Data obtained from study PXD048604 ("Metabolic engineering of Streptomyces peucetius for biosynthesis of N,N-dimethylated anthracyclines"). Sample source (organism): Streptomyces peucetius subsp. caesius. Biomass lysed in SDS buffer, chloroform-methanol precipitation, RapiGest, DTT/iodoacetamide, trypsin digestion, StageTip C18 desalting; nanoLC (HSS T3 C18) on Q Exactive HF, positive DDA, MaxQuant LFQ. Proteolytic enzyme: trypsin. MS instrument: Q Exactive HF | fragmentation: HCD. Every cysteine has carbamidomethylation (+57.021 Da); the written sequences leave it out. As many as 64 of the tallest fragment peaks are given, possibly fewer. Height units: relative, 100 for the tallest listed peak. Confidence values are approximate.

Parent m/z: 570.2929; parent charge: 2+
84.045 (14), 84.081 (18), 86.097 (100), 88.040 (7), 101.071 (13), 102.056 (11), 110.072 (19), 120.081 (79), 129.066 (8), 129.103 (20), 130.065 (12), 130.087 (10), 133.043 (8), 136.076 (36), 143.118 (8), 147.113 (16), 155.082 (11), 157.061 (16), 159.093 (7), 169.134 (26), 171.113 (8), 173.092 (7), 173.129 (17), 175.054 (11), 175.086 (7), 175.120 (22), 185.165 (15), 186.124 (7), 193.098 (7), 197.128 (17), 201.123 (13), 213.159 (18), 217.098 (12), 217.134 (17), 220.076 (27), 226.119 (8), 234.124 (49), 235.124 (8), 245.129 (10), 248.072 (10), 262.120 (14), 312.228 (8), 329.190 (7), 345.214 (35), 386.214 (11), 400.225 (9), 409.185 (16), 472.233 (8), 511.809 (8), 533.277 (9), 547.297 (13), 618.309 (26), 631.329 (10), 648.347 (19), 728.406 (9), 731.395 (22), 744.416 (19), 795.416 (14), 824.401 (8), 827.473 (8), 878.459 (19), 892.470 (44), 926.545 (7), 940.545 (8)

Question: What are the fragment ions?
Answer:
* 147.113 = y1
* 345.214 = y3
* 618.309 = y6
* 731.395 = y7
* 878.459 = y8
* 262.120 = b2
* 409.185 = b3
* 129.103 = y1-H2O
* 130.087 = y1-NH3
* 234.124 = a2
* 84.045 = imm(E-H2O)
* 84.081 = imm(K-NH3)
* 86.097 = imm(L/I)
* 102.056 = imm(E)
* 120.081 = imm(F)

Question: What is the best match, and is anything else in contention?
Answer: NFFLGSEPTK
Certainty: 99%

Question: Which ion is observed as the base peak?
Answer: The ion at m/z 86.097 is imm(L/I), corresponding to the immonium ion of leucine or isoleucine.

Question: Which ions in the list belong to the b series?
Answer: b2 and b3.

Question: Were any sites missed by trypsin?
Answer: None.

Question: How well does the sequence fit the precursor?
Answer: By calculation the m/z is 570.2902, which means an error of +4.7 ppm.